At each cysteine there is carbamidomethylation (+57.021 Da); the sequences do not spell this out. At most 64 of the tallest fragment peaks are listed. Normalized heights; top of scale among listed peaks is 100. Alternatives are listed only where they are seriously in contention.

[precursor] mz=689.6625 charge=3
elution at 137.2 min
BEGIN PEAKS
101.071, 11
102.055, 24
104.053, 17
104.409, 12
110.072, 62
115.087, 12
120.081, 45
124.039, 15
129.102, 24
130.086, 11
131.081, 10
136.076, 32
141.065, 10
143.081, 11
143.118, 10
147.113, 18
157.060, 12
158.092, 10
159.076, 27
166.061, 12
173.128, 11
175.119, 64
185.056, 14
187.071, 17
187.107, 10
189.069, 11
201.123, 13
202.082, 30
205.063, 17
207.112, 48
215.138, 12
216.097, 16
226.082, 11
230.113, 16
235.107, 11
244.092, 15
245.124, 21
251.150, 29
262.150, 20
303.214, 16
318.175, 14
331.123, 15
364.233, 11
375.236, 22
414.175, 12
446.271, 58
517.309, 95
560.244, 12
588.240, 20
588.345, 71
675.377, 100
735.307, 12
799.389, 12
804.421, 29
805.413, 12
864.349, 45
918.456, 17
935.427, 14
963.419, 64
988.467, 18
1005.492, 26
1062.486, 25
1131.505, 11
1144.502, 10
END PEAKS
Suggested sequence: GETYHFEVVSNESAAAISR
Confidence in the match: very strong, 99%
Chemical formula: C89H135N25O32; Backbone bonds with an ion: 15 of 18; Taxon: Bordetella bronchiseptica; Neutral mass: 2065.966 Da
Fragment ions: 102.055 [immonium E], 110.072 [immonium H], 115.087 [int(AA-CO)], 120.081 [immonium F], 136.076 [immonium Y], 143.081 [int(AA)], 158.092 [y1-NH3], 159.076 [a2], 173.128 [int(IS-CO)], 175.119 [y1], 187.071 [b2], 187.107 [int(VS)], 201.123 [int(IS)], 202.082 [int(SN)], 216.097 [int(NE-CO)], 226.082 [int(NE-H2O)], 230.113 [int(SAA)], 244.092 [int(NE)], 245.124 [y2-NH3], 262.150 [y2], 331.123 [int(SNE)], 375.236 [y3], 414.175 [int(HFE)], 446.271 [y4], 517.309 [y5], 560.244 [a5], 588.240 [b5], 588.345 [y6], 675.377 [y7], 735.307 [b6], 804.421 [y8], 864.349 [b7], 918.456 [y9], 935.427 [a8], 963.419 [b8], 988.467 [y10-NH3], 1005.492 [y10], 1062.486 [b9], 1131.505 [b10-H2O]

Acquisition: Biological source: Bordetella bronchiseptica. The sample: material: cells; medium: Stainer-Scholte medium. Digest: trypsin. Data were collected on Q Exactive.